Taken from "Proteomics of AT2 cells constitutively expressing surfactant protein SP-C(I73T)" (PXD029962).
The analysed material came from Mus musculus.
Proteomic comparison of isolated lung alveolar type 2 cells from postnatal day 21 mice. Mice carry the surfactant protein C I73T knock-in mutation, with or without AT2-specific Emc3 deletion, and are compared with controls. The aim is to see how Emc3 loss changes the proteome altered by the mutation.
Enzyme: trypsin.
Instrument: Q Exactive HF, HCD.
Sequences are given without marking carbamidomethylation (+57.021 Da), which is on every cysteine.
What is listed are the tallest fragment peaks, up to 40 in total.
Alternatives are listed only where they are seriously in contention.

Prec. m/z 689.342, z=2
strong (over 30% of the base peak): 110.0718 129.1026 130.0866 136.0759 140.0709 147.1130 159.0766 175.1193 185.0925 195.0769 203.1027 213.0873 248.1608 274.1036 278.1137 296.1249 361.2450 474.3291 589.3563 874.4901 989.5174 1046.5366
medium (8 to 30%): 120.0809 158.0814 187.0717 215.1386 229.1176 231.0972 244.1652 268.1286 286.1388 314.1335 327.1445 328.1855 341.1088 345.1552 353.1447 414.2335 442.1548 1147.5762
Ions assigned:
147.1130 → y1
248.1608 → y2
361.2450 → y3
474.3291 → y4
589.3563 → y5
874.4901 → y8
989.5174 → y9
1046.5366 → y10
1147.5762 → y11
231.0972 → b2
129.1026 → y1-H2O
130.0866 → y1-NH3
213.0873 → b2-H2O
314.1335 → b3-H2O
203.1027 → a2
159.0766 → internal TG
187.0717 → internal GE
215.1386 → internal LT
229.1176 → internal EV
268.1286 → internal GEV-H2O
274.1036 → internal TGD
286.1388 → internal GEV
328.1855 → internal VDL
Peptide candidates:
  ETTGDGEVDLLTK: 99%
Calculated mass: 1376.6671 Da
Backbone bonds with an ion: 9 of 12
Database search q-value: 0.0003